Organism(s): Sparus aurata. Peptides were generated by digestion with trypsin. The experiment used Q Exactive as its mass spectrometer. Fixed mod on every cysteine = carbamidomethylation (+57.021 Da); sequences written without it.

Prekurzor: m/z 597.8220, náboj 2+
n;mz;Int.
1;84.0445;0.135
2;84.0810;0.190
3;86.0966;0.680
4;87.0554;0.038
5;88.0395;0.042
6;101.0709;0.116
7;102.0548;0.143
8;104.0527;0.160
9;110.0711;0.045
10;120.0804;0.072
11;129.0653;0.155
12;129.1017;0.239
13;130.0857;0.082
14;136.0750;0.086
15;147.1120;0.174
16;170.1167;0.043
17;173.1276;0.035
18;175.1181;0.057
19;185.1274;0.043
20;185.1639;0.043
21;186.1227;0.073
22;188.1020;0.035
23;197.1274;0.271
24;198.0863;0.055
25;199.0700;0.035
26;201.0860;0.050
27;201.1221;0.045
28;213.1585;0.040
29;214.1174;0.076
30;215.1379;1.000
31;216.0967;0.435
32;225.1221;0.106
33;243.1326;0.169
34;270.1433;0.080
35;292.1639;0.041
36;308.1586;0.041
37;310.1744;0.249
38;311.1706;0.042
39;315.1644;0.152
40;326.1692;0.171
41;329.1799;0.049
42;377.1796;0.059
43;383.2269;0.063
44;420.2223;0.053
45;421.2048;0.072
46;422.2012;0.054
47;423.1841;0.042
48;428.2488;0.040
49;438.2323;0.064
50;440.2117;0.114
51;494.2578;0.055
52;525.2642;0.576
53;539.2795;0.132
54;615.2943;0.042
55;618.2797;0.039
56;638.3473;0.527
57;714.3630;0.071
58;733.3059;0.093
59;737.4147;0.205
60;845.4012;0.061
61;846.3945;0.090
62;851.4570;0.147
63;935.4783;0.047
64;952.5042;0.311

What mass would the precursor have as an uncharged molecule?
A neutral mass of 1193.629 Da follows from (m/z − 1.00728) × 2.

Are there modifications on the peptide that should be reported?
No, none.

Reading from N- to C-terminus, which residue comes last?
Lysine, written K.

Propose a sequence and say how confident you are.
EITNVISQYK
Probability correct: 99%
Runners-up: none in contention

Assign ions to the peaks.
84.0445 Imm-E-H2O; 84.0810 Imm-K-NH3; 86.0966 Imm-L/I; 87.0554 Imm-N; 101.0709 Imm-Q; 102.0548 a1; 129.1017 y1-H2O; 130.0857 y1-NH3; 136.0750 Imm-Y; 147.1120 y1; 173.1276 internal IS-CO; 185.1639 internal VI-CO; 186.1227 internal NV-CO; 188.1020 internal TN-CO; 198.0863 internal TN-H2O; 201.1221 internal IS; 213.1585 internal VI; 214.1174 internal NV; 215.1379 a2; 216.0967 internal TN; 225.1221 b2-H2O; 243.1326 b2; 292.1639 y2-H2O; 310.1744 y2; 311.1706 internal ITN-H2O; 315.1644 internal TNV; 326.1692 b3-H2O; 329.1799 internal ITN; 420.2223 y3-H2O; 421.2048 y3-NH3; 428.2488 internal ITNV; 438.2323 y3; 440.2117 b4-H2O; 525.2642 y4; 539.2795 b5-H2O; 638.3473 y5; 737.4147 y6; 851.4570 y7; 935.4783 y8-NH3; 952.5042 y8
Probably mixed in: KIEEDVMVLDDQNNK (3+), giving 615.2943 b5; 618.2797 y5; 714.3630 b6; 733.3059 y6; 845.4012 b7; 846.3945 y7